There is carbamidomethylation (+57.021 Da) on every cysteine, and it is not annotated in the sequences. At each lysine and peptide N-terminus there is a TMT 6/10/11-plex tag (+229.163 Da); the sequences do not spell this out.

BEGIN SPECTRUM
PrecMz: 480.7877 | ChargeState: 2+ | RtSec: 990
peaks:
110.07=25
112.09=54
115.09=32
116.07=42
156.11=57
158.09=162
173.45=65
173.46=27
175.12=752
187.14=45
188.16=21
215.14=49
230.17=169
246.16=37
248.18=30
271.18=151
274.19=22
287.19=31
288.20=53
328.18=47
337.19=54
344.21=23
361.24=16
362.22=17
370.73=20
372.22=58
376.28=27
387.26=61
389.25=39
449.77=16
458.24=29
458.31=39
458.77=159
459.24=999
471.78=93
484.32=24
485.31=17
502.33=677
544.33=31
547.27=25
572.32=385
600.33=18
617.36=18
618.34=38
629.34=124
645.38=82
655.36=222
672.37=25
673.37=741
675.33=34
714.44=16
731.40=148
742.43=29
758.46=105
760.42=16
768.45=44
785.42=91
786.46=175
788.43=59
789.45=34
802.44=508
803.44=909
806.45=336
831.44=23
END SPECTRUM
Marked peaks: y1 (175.12), y2 (288.20), y3 (389.25), y4 (502.33), y5 (617.36), b1 (287.19), b2 (344.21), b3 (459.24), b4 (572.32), b5 (673.37), b6 (786.46), y1-NH3 (158.09), y2-NH3 (271.18), y3-NH3 (372.22), y4-H2O (484.32), y4-NH3 (485.31), y5-NH3 (600.33), b5-H2O (655.36), b6-H2O (768.45), a4 (544.33), a5 (645.38), a6 (758.46), precursor-H2O(2+) (471.78), int. IT-CO (187.14), int. IT (215.14), imm R-NH3 (112.09), tag ion (230.17)
Match: GGDITLR, 99%
Calculated monoisotopic mass: 959.5603 Da | Precursor mass error: +0.6 ppm | Share of listed intensity explained: 62% | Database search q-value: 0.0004 | Organism: Homo sapiens | Measured neutral mass: 959.561 Da | Residues the ladder does not order: none

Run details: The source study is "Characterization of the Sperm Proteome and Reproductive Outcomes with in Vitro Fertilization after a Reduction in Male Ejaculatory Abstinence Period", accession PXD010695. The sample under study is from Homo sapiens. Sample conditions: material: sperm from semen; clinical group: normal. The peptides result from digestion with trypsin. Mass spectrometer Orbitrap Fusion, fragmentation HCD.